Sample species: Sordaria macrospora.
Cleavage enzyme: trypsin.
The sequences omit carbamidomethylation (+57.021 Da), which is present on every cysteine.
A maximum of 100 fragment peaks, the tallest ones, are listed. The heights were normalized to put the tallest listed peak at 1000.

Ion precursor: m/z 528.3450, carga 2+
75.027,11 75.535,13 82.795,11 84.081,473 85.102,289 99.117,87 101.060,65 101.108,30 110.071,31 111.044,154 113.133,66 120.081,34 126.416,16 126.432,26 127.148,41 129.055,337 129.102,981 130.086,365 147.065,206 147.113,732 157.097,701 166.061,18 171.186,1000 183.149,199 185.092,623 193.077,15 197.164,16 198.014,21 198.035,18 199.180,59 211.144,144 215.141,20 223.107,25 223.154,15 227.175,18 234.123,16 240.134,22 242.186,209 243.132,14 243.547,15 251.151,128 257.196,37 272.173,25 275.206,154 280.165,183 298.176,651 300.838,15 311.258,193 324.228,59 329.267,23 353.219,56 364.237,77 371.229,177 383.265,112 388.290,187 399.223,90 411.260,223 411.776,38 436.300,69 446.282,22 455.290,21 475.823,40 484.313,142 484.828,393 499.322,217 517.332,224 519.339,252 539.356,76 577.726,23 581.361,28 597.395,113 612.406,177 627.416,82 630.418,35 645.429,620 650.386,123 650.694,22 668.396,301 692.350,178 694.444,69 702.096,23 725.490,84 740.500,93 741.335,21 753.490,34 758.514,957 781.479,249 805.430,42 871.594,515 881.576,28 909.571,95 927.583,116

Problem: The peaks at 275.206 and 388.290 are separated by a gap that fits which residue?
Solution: The interval measures 113.084 and matches leucine or isoleucine (L/I), residue mass 113.084.

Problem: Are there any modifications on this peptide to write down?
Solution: No.

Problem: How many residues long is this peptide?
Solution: The peptide has 9 residues.

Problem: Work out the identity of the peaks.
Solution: 129.102 y1-H2O, 758.514 y6, 147.113 y1, 157.097 a2, 298.176 b3, 185.092 b2, 645.429 y5, 871.594 y7, 84.081 K-NH3 immonium, 484.828 y8^2, 130.086 y1-NH3, 668.396 b6, 519.339 precursor-H2O^2, 781.479 b7, 517.332 y4, 411.260 b4, 499.322 y4-H2O, 242.186 internal-IK, 183.149 internal-PI-CO, 388.290 y3, 280.165 b3-H2O, 371.229 internal-IKE, 275.206 y2, 211.144 internal-PI, 484.313 internal-IIKE, 650.386 b6-H2O, 383.265 a4, 909.571 b8, 740.500 y6-H2O, 627.416 y5-H2O, 539.356 b5, 436.300 y7^2, 694.444 internal-PIIKEL, 324.228 internal-PII, 199.180 internal-II-CO, 353.219 internal-IKE-H2O, 475.823 y8-H2O^2, 257.196 y2-H2O, 753.490 a7, 101.108 K immonium, 881.576 a8, 581.361 internal-PIIKE, 446.282 b8-H2O^2, 455.290 b8^2, 227.175 internal-II, 243.132 internal-EL

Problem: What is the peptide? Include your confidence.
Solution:
- SPIIKELKK	confident